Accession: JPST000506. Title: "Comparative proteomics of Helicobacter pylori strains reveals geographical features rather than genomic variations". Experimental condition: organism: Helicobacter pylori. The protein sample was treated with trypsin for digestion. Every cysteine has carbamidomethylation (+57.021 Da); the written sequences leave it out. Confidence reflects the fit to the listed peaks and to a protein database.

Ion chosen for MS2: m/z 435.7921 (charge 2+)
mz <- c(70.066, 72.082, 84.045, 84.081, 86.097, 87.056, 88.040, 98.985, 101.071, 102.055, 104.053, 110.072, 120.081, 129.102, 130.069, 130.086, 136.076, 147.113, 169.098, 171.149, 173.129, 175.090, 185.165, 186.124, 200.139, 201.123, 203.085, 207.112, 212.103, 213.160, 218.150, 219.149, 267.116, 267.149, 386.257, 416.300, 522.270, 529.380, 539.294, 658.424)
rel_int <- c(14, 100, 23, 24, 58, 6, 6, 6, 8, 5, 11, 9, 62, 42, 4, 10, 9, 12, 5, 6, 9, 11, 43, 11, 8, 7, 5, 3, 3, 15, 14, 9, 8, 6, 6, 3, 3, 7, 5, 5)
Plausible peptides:
  VLEILRK | 98%
Chemical formula: C40H75N11O10
Backbone bonds with an ion: 5 of 6
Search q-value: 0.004
From protein: Phosphoenolpyruvate synthase (ppsA, P56070)
Protein positions: 667-673
Order taken from the database: L5-R6
Peaks accounted for: 147.11 is y1, 416.30 is y3, 529.38 is y4, 658.42 is y5, 386.26 is y6 2+, 213.16 is b2, 129.10 is y1-H2O, 130.09 is y1-NH3, 185.17 is a2, 72.08 is immonium V, 84.05 is immonium E-H2O, 84.08 is immonium K-NH3, 86.10 is immonium L/I, 102.06 is immonium E